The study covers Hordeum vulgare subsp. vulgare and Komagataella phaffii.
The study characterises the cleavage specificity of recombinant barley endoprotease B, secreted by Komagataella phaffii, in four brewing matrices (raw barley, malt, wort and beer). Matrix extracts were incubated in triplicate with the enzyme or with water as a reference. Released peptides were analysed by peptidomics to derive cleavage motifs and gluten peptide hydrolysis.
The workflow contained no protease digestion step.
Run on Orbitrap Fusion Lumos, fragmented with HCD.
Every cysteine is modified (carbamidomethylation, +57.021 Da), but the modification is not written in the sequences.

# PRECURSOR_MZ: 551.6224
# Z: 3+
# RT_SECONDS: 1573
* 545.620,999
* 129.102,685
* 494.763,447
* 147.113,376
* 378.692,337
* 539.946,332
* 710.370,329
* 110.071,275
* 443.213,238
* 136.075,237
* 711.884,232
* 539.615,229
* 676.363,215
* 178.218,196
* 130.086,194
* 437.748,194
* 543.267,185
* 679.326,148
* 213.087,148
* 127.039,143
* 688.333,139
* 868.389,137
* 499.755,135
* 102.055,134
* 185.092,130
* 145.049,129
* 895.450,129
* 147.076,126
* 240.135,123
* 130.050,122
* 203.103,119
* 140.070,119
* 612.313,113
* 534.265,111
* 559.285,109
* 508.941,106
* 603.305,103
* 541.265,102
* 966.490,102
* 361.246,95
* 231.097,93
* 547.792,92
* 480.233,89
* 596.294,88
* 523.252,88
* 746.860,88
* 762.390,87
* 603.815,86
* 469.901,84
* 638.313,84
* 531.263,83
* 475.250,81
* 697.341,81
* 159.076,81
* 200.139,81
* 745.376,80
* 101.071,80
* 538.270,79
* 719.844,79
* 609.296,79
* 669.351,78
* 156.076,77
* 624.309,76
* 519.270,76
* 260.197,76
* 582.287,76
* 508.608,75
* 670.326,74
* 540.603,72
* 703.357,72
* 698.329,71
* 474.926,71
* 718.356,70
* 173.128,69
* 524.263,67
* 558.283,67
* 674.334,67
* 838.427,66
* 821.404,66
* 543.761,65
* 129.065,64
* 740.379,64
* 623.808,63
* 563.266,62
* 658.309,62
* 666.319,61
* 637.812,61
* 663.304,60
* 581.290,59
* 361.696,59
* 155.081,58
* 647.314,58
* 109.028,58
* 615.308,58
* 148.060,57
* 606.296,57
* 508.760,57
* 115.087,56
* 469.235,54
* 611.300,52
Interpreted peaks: y1 +K at 147.113, y2 +L at 260.197, y3 +T at 361.246, y6 +GYE at 710.370, y7 +Q at 838.427, y8 +G at 895.450, y9 +A at 966.490, y10²⁺ +K at 547.792, y11²⁺ +E at 612.313, y12²⁺ +K at 676.363, y13²⁺ +A at 711.884, y13³⁺ at 474.926, y14³⁺ +T at 508.608, b2 +ET at 231.097, b11²⁺ at 582.287, b13²⁺ +ET at 697.341, y1-H2O at 129.102, y1-NH3 at 130.086, y7-NH3 at 821.404, y11-H2O²⁺ at 603.305, b2-H2O at 213.087, b5-H2O at 541.265, b6-H2O at 669.351, b13-H2O²⁺ at 688.333, a1 at 102.055, a2 at 203.103, precursor-H2O³⁺ at 545.620, immonium Q at 101.071, immonium Y at 136.075, y14³⁺ M+1 at 508.941
Interpretation: ETAKEKAGQGYETLK (firm)
Molecular formula: C71H117N19O26
Calculated mass: 1651.8417 Da
Mass error: +2.2 ppm
Intensity explained: 42%
Observed mass: 1651.845 Da
Order not shown by the fragments: G10-Y11